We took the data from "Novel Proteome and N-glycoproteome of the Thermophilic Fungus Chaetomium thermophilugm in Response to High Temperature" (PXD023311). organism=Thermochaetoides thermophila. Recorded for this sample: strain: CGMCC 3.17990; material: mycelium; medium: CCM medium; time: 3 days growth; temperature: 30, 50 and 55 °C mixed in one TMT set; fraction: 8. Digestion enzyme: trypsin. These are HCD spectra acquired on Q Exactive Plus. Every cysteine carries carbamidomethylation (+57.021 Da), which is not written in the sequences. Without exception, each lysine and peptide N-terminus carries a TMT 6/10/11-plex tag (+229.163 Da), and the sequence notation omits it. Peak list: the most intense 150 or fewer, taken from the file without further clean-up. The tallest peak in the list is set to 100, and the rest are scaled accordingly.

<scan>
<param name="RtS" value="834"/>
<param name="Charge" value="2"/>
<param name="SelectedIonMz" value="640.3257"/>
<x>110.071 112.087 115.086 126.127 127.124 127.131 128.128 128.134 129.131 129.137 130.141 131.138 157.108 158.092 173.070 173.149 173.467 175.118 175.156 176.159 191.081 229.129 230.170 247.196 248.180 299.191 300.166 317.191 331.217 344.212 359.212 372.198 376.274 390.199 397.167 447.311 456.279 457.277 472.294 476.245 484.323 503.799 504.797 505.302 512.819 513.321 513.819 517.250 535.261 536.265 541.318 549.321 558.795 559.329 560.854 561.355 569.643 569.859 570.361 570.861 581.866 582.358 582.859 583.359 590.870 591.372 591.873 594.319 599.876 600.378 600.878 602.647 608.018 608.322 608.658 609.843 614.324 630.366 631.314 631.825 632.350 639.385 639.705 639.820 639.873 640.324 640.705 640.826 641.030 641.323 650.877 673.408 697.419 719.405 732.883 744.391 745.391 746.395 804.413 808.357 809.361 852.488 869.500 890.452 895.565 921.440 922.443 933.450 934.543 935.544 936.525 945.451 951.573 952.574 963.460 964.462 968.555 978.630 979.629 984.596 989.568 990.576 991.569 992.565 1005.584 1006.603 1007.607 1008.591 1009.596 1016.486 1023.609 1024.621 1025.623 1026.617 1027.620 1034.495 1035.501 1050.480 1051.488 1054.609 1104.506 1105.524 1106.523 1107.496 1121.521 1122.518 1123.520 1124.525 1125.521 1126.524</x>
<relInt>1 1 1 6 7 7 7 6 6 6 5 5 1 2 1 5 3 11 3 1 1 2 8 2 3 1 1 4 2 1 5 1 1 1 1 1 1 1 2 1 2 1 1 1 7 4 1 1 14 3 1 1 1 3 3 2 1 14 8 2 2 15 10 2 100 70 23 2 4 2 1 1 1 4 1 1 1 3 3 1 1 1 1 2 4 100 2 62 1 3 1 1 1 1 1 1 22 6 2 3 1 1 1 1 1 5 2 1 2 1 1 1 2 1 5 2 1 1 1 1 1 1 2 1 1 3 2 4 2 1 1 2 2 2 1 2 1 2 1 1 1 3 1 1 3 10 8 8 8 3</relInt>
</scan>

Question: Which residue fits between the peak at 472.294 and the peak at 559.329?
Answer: The peaks are 87.035 apart, matching serine (S) with residue mass 87.032.

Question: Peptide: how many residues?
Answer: Residue count: 9.

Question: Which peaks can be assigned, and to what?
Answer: 175.118 y1 +R, 317.191 y3 +AA, 535.261 y4 +W(+31.99), 808.357 y7 +SAD, 921.440 y8 +L, 359.212 b1 +E, 472.294 b2 +L, 559.329 b3 +S, 630.366 b4 +A, 745.391 b5 +D, 963.460 b6 +W(+31.99), 1034.495 b7 +A, 1105.524 b8 +A, 157.108 y1-18, 158.092 y1-17, 229.129 y2-17, 300.166 y3-17, 517.250 y4-18, 541.318 b3-18, 945.451 b6-18, 1016.486 b7-18, 331.217 a1, 640.324 precursor(2+), 112.087 imm(R-17), 230.170 cleaved tag, 126.127 tag reporter, 127.124 tag reporter, 127.131 tag reporter, 128.128 tag reporter, 128.134 tag reporter, 129.131 tag reporter, 129.137 tag reporter, 130.141 tag reporter, 131.138 tag reporter, 536.265 y4+i, 640.826 precursor(2+)+i, 641.323 precursor(2+)+2i, 746.395 b5+i, 809.361 y7+i, 922.443 y8+i, 964.462 b6+i, 1035.501 b7+i, 1106.523 b8+i

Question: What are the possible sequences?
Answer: ELSADW(+31.99)AAR (prob. 90%)

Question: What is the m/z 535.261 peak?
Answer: m/z 535.261: y4, the last 4 residues (WAAR), charge 1+.

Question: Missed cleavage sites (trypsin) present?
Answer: No missed cleavages.

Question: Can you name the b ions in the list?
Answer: b1, b2, b3, b4, b5, b6, b7 and b8.